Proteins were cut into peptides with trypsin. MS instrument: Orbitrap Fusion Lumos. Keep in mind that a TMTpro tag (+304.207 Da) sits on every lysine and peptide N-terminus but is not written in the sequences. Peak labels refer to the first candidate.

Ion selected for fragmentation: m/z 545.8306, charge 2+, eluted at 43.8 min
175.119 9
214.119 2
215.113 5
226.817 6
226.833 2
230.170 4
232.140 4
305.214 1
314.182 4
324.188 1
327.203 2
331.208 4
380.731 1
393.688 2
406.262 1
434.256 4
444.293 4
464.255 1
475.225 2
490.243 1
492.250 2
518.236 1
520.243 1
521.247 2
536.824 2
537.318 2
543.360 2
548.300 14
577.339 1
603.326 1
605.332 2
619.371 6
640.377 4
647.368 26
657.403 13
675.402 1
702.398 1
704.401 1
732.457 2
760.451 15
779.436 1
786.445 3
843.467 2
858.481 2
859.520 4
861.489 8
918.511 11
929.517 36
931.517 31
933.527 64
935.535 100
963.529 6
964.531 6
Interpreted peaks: 175.119 (y1+), 232.140 (y2+), 331.208 (y3+), 444.293 (y4+), 543.360 (y5+), 657.403 (y6+), 434.256 (b1+), 548.300 (b2+), 647.368 (b3+), 760.451 (b4+), 859.520 (b5+), 215.113 (y2-NH3+), 314.182 (y3-NH3+), 640.377 (y6-NH3+), 406.262 (a1+), 619.371 (a3+), 732.457 (a4+), 536.824 (prec-H2O++), 537.318 (prec-NH3++), 327.203 (internal-NVI), 305.214 (cleaved tag)
Proposed sequence: ENVIVGR
Estimated probability: 0.99
Molecular formula: C41[13C]7H84N12[15N]2O14
Monoisotopic mass: 1089.6467 Da
Share of listed intensity explained: 29%
Bonds covered: 6 of 6
Order not fixed by the main ion series: none